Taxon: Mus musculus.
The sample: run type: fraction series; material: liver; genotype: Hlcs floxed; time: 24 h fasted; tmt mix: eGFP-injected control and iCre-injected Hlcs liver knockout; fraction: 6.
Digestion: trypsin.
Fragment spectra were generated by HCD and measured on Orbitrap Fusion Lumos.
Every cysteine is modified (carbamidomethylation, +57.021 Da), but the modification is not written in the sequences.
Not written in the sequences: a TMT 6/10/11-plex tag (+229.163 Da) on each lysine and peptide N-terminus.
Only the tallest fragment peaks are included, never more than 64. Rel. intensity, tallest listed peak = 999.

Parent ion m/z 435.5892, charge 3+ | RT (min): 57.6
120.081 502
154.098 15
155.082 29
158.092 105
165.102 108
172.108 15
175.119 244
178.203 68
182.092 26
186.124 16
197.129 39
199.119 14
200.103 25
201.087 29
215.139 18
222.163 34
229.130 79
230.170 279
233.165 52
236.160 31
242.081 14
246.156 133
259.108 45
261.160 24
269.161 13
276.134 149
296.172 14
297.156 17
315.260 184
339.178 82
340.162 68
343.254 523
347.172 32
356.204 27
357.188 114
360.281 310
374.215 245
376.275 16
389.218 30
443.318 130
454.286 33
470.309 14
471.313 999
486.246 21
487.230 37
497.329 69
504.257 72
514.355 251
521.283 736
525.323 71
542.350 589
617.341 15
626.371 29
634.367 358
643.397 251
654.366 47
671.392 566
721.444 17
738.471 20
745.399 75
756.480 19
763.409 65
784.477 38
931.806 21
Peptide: LQAEIFQAR - confident, 99%
Mass error: +0.5 ppm
Intensity explained: 85%
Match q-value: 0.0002
Peak identities: b2 at 471.313 | y4 at 521.283 | b3 at 542.350 | b4 at 671.392 | b1 at 343.254 | imm(F) at 120.081 | y5 at 634.367 | tag ion at 230.170 | a3 at 514.355 | a4 at 643.397 | y3 at 374.215 | y1 at 175.119 | a1 at 315.260 | int. FQ at 276.134 | y2 at 246.156 | a2 at 443.318 | y3-17 at 357.188 | y1-17 at 158.092 | y2-17 at 229.130 | y6-18 at 745.399 | y4-17 at 504.257 | b3-17 at 525.323 | y6 at 763.409 | int. IF-28 at 233.165 | b4-17 at 654.366 | b5 at 784.477 | b2-17 at 454.286 | int. FQA at 347.172 | int. IFQ at 389.218 | int. AE at 201.087 | y3-18 at 356.204 | int. QA at 200.103 | int. IF at 261.160 | a5 at 756.480 | y5-17 at 617.341 | int. QA-28 at 172.108